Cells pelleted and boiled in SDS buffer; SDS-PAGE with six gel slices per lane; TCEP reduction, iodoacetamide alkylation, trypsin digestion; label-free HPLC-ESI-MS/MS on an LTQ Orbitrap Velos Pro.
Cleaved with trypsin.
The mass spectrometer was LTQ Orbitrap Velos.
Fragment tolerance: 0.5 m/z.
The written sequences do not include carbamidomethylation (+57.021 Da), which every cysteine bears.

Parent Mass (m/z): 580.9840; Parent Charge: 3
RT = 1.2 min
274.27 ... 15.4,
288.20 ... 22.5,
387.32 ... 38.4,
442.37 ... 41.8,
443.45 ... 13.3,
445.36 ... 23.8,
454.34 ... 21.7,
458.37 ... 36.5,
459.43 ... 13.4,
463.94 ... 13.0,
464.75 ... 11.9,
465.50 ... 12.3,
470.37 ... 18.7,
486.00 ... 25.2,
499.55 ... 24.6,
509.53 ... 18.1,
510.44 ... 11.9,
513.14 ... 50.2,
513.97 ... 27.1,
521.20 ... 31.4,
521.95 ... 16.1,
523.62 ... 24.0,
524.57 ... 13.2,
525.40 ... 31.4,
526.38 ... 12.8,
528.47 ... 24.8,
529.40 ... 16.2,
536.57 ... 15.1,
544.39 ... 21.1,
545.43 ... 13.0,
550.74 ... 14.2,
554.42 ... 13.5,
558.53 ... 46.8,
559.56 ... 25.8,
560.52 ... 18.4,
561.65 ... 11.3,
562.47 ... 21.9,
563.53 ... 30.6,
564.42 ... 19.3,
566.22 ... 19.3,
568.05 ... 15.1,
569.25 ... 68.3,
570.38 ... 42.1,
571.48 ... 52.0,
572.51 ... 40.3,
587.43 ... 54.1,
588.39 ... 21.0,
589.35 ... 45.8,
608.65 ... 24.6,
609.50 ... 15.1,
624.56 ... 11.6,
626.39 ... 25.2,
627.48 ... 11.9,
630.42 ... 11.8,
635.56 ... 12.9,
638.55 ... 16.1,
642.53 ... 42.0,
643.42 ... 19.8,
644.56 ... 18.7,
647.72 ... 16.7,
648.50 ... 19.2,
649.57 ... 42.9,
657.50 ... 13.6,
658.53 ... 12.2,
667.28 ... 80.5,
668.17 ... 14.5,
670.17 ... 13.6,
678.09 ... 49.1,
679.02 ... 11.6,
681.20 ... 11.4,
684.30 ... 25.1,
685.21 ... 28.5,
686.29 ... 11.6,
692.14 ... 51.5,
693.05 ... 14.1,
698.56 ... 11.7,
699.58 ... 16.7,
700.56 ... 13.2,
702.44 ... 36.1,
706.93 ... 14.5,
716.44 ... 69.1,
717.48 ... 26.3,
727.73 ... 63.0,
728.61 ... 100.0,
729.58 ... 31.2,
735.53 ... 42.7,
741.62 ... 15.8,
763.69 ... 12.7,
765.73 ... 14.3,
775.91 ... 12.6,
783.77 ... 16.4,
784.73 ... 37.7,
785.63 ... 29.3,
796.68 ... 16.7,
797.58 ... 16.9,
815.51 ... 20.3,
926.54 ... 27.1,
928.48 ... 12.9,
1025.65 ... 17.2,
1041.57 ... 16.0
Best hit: LGVALATGENVEEAVIR (99%)
Mods: none | Formula: C75H129N21O26 | Calculated monoisotopic mass: 1739.9418 Da | Precursor error: -6.7 ppm | Intensity explained: 29% | Neutral mass: 1739.930 Da | Order taken from the database: L1-L5, G8-E9, I16-R17
Assigned peaks:
  288.20 y2
  387.32 y3
  454.34 b5
  458.37 y4
  459.43 y4 isotope
  463.94 b10++
  465.50 y8++
  513.14 b11++
  525.40 b6
  526.38 b6 isotope
  558.53 y10++
  587.43 y5
  588.39 y5 isotope
  626.39 b7
  627.48 b7 isotope
  642.53 b13++
  678.09 b14++
  716.44 y6
  717.48 y6 isotope
  727.73 b15++
  815.51 y7
  926.54 b10
  1025.65 b11